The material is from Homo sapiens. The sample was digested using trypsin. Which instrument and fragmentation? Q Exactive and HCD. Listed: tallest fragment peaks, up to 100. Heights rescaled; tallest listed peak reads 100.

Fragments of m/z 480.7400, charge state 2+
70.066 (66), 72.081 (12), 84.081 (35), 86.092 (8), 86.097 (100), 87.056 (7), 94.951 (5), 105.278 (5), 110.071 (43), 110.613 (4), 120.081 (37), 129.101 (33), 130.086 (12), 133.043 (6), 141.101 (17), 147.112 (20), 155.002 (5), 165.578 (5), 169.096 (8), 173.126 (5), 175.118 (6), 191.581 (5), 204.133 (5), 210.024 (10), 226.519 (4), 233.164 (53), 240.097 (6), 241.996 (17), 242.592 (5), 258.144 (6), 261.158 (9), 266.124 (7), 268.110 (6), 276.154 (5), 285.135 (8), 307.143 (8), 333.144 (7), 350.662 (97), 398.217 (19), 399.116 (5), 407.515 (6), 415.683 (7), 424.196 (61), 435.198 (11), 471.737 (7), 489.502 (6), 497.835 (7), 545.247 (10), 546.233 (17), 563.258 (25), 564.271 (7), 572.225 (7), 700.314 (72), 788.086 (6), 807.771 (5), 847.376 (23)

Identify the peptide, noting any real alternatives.
IFHQQC[Carbamidomethyl]K
Estimated confidence: 99%

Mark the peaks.
147.112 [y1] | 307.143 [y2] | 435.198 [y3] | 563.258 [y4] | 700.314 [y5] | 350.662 [y5++] | 847.376 [y6] | 424.196 [y6++] | 261.158 [b2] | 398.217 [b3] | 129.101 [y1-H2O] | 130.086 [y1-NH3] | 545.247 [y4-H2O] | 546.233 [y4-NH3] | 415.683 [y6-NH3++] | 233.164 [a2] | 471.737 [p-H2O++] | 266.124 [internal HQ] | 285.135 [internal FH] | 84.081 [immonium K-NH3] | 86.097 [immonium L/I] | 110.071 [immonium H] | 120.081 [immonium F] | 133.043 [immonium C(cam)]

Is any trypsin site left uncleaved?
Zero missed sites.